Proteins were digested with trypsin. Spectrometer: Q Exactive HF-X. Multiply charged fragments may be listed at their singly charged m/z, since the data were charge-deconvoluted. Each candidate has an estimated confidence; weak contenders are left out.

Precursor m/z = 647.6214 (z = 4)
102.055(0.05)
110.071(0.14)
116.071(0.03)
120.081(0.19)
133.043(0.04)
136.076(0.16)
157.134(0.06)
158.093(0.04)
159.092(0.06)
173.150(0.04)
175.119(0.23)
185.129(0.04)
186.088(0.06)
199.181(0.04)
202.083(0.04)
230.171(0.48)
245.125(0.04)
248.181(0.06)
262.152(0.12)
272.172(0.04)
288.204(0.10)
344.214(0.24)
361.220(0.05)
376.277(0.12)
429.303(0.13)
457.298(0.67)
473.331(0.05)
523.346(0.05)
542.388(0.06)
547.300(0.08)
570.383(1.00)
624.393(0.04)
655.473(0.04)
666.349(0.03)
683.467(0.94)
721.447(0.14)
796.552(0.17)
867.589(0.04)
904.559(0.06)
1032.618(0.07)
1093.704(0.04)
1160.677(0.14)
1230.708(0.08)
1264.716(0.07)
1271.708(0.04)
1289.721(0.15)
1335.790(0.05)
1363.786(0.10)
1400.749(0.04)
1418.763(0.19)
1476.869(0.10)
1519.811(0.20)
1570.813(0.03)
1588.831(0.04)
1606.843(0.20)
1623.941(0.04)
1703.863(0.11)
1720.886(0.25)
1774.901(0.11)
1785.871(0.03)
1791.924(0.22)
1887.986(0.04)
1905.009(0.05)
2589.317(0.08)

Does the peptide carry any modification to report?
Modified: yes (a TMT 6/10/11-plex tag on the N-terminus and a TMT 6/10/11-plex tag on K14).

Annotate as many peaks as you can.
y1 = 175.119 | y2 = 262.152 | y3 = 361.220 | y4 = 547.300 | y5 = 904.559 | y6 = 1032.618 | y7 = 1160.677 | y8 = 1289.721 | y9 = 1418.763 | y10 = 1519.811 | y11 = 1606.843 | y12 = 1720.886 | y13 = 1791.924 | y14 = 1905.009 | b1 = 344.214 | b2 = 457.298 | b3 = 570.383 | b4 = 683.467 | b5 = 796.552 | b6 = 867.589 | y1-NH3 = 158.093 | y2-NH3 = 245.125 | y8-H2O = 1271.708 | y9-H2O = 1400.749 | y11-H2O = 1588.831 | y12-NH3 = 1703.863 | y13-NH3 = 1774.901 | y14-NH3 = 1887.986 | a2 = 429.303 | a3 = 542.388 | a4 = 655.473 | internal LA-CO = 157.134 | internal LA = 185.129 | internal AN = 186.088 | internal NS = 202.083 | Imm-E = 102.055 | Imm-W = 159.092 | whole tag = 230.171

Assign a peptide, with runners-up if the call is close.
(+229.16)-NLLLLANSTEEQQK(+229.16)WVSR (confidence 99%)